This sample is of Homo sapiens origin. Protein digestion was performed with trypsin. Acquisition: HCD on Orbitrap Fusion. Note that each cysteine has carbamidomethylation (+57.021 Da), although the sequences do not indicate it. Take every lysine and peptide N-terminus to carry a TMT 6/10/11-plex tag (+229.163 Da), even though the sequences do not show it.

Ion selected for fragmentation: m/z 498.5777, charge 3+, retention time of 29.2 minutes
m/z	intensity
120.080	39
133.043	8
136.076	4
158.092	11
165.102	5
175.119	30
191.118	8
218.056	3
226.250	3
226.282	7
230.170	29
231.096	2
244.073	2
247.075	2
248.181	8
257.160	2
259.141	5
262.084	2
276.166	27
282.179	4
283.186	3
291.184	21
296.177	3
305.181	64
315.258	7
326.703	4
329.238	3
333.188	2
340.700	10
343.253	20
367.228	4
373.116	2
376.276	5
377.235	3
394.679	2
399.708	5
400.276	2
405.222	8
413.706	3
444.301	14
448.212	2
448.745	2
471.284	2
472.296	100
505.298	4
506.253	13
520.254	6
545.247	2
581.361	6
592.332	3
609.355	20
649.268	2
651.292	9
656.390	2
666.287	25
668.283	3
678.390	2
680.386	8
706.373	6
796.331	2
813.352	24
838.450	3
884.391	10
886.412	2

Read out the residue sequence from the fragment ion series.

The precursor's neutral mass is 1492.711 Da, given m/z 498.5777 and charge 3+.

y series from the C-terminal end, starting value H2O + H+ (19.018):
y1 175.119: +156.101 = R
y3 405.222: +230.103 = possibly E + T, or M + V (order not shown)
y4 520.254: +115.032 = D
y5 651.292: +131.038 = M
Taking the last y ion from MH+ leaves 842.43 = an unassigned stretch

b ladder, read from the N-terminal end, beginning with a proton (1.007):
b1 377.235: +376.228 = F with the terminal +229.16
b2 505.298: +128.063 = Q
b3 592.332: +87.034 = S
b4 706.373: +114.041 = N

Between the cleavages of b 706.373 and y 651.292, by the precursor mass: 137.06 = H

These steps get as far as FQSNHMD[230.103]R, leaving the gaps open.

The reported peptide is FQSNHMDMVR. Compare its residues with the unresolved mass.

MV weighs 230.109, for the gap of 230.103.
Calculated mass 1492.712 Da; observed 1492.711 Da.

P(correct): 99%
Peak identities: {"120.080": "immonium F", "175.119": "y1", "230.170": "intact tag", "158.092": "y1-NH3", "884.391": "y7-H2O", "651.292": "y5", "405.222": "y3", "520.254": "y4", "706.373": "b4", "505.298": "b2", "377.235": "b1", "413.706": "b5-NH3^2+", "592.332": "b3", "545.247": "b7^2+", "394.679": "y6^2+", "257.160": "y2-NH3"}